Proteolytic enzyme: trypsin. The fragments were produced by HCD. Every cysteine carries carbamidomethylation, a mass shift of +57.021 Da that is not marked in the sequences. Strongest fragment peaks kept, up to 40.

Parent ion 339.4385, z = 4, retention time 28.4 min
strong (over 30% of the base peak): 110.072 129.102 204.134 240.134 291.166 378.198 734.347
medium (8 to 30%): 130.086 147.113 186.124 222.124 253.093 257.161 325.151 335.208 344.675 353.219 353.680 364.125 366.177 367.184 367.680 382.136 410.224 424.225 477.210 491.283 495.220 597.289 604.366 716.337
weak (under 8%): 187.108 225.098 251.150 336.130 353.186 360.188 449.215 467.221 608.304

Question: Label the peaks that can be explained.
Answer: imm. H (110.072), y1-H2O+ (129.102), y1-NH3+ (130.086), y1+ (147.113), y2-H2O+ (186.124), y2-NH3+ (187.108), y2+ (204.134), internal-DH-CO (225.098), b2-NH3+ (240.134), internal-HL (251.150), internal-DH (253.093), b2+ (257.161), y3+ (291.166), b3-NH3+ (353.219), y4-H2O+ (360.188), internal-EDH-H2O (364.125), internal-DHL (366.177), b6-H2O++ (367.184), b6-NH3++ (367.680), y4+ (378.198), internal-EDH (382.136), y5+ (491.283), internal-IEDH (495.220), b5-NH3+ (597.289), y6+ (604.366), b6-NH3+ (734.347)

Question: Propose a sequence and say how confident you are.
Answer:
1. QKIEDHLLSSGK, probability 99%

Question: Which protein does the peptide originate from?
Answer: Tumor necrosis factor receptor superfamily member 10B (TNFRSF10B, O14763), residues 416 to 427.

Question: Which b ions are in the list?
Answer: b2.

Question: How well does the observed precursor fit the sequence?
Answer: theoretical_mz=339.4386; error=-0.2 ppm.

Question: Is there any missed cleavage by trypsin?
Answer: 1 skipped, after K2.